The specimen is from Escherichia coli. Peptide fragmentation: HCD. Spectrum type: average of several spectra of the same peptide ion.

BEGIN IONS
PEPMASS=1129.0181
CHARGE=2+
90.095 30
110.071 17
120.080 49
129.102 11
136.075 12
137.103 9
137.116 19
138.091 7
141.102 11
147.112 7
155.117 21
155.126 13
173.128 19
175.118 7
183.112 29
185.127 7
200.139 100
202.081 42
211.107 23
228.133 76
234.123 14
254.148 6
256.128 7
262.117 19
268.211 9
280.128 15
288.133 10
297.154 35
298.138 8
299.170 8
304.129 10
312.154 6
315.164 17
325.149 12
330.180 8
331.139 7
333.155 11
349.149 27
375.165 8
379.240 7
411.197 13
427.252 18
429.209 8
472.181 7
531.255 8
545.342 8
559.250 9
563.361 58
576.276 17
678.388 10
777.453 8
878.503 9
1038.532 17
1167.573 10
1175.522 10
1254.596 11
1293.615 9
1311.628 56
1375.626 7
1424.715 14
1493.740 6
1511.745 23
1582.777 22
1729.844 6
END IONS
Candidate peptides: {"NLSNFASLGSEC[Carboxymethyl]TVDR[Carboxymethyl]ELK[Carboxymethyl]": 0.60}
Annotated peaks: a2+ at 200.139 | b2+ at 228.133 | imm(F) at 120.080 | b3-H2O+ at 297.154 | internal SNF at 349.149 | b2-NH3+ at 211.107 | b5+ at 576.276 | b3+ at 315.164 | b4-H2O+ at 411.197 | internal NFA at 333.155 | b5-NH3+ at 559.250 | b3-NH3+ at 298.138 | b4+ at 429.209 | internal SNF-H2O at 331.139